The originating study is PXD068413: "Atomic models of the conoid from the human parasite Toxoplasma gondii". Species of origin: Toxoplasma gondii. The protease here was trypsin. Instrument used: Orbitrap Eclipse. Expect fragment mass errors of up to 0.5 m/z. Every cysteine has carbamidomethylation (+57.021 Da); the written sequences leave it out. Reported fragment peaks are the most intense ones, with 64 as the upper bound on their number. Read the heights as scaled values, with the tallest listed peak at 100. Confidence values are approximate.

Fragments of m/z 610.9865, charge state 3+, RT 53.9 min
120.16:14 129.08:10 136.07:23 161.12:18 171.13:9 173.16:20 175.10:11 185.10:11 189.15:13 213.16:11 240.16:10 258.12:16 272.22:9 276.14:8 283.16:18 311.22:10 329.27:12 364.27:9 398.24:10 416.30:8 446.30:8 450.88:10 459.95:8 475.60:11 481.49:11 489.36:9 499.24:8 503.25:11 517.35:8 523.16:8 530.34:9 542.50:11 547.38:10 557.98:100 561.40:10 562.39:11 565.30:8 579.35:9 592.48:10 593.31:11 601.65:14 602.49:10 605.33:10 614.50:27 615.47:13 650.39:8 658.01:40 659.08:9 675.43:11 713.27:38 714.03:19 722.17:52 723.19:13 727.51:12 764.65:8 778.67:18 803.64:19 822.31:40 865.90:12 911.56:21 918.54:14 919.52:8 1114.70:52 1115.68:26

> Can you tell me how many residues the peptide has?
16 residues long.

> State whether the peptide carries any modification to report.
No.

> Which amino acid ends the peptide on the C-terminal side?
It is arginine (R).

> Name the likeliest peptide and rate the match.
TSSIQSLPVDKLEEER (99%)

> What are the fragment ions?
161.12 is a2, 171.13 is b2-H2O, 175.10 is y1, 189.15 is b2, 258.12 is b3-H2O, 276.14 is b3, 416.30 is y3-NH3, 459.95 is y7++, 489.36 is a5, 499.24 is b5-H2O, 517.35 is b5, 557.98 is y9++, 562.39 is y4, 614.50 is y10++, 658.01 is y11++, 675.43 is y5, 722.17 is y12++, 764.65 is b14++, 778.67 is y13++, 803.64 is y6, 822.31 is y14++, 865.90 is y15++, 918.54 is y7, 919.52 is y7 13C, 1114.70 is y9, 1115.68 is y9 13C

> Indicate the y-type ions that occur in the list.
y1, y4, y5, y6, y7, y9, y10, y11, y12, y13, y14 and y15.

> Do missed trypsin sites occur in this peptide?
1, namely after K11.